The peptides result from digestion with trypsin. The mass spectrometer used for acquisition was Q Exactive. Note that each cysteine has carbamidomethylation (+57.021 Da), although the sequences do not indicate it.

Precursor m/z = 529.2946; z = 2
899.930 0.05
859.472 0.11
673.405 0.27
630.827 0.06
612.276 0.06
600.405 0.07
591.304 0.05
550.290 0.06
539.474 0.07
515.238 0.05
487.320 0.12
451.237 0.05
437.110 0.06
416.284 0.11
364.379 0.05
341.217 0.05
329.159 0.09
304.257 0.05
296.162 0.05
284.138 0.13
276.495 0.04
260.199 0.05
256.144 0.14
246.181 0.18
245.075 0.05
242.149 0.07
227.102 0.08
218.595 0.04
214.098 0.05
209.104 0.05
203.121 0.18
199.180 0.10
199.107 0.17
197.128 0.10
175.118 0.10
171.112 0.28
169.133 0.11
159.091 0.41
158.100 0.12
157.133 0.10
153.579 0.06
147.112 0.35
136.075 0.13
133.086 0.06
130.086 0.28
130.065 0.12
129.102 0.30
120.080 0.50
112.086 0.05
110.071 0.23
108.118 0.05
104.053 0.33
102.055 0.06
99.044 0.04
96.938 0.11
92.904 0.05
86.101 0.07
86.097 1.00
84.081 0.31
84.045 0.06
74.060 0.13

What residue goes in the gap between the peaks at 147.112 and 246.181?
Subtraction gives 99.069, which matches the residue mass of valine (V) (99.068).

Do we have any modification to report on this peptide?
None to report.

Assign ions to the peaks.
imm(W) at 159.091, y1 at 147.112, imm(K-NH3) at 84.081, y1-H2O at 129.102, y1-NH3 at 130.086, a2 at 171.112, y6 at 673.405, y2 at 246.181, b2 at 199.107, a1 at 74.060, y5 at 487.320, y4 at 416.284, y7 at 859.472, internal WAA at 329.159, internal AAV at 242.149, internal AAVV at 341.217, internal WWAA at 515.238

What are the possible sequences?
1. TPWWAAVVK	very high, 99%

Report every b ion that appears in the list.
b2.

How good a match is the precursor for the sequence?
The error is -0.9 ppm, given a calculated m/z of 529.2951.

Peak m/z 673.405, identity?
m/z 673.405 is y6: the last 6 residues (WAAVVK), charge 1+.

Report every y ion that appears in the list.
y1, y2, y4, y5, y6 and y7.